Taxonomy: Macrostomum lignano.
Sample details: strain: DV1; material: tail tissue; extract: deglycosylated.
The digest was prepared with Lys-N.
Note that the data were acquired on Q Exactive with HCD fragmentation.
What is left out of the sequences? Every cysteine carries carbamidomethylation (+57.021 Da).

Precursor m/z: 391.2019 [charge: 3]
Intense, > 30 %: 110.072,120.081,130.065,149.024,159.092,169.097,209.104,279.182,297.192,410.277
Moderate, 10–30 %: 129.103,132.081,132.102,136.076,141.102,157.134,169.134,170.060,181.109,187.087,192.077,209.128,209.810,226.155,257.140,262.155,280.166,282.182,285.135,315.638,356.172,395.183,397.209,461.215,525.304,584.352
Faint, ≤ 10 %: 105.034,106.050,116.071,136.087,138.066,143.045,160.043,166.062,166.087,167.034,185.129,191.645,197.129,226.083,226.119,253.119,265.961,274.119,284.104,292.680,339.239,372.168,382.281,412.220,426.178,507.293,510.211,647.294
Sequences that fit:
* KPAIDWAHFS - 0.99
PTMs: none
Elemental formula: C56H78N14O14
Theoretical neutral mass: 1170.5822 Da
Mass error: +1.4 ppm
Residues the ladder does not order: K1-P2, A7-H8
Ions assigned:
ion	m/z
y1	106.050
Imm-H	110.072
Imm-F	120.081
int PA-CO	141.102
int AI-CO	157.134
Imm-W	159.092
int PA	169.097
int AH-CO	181.109
int AI	185.129
b4-NH3^2	197.129
int AH	209.104
b2-NH3	209.128
b2	226.155
y2	253.119
int HF-CO	257.140
b3-H2O	279.182
b3-NH3	280.166
int PAI	282.182
int HF	285.135
b3	297.192
int AHF	356.172
y3-H2O	372.168
a4	382.281
int WAH	395.183
int PAID	397.209
b4	410.277
y4	461.215
b5-H2O	507.293
int DWAH	510.211
b5	525.304
y5	647.294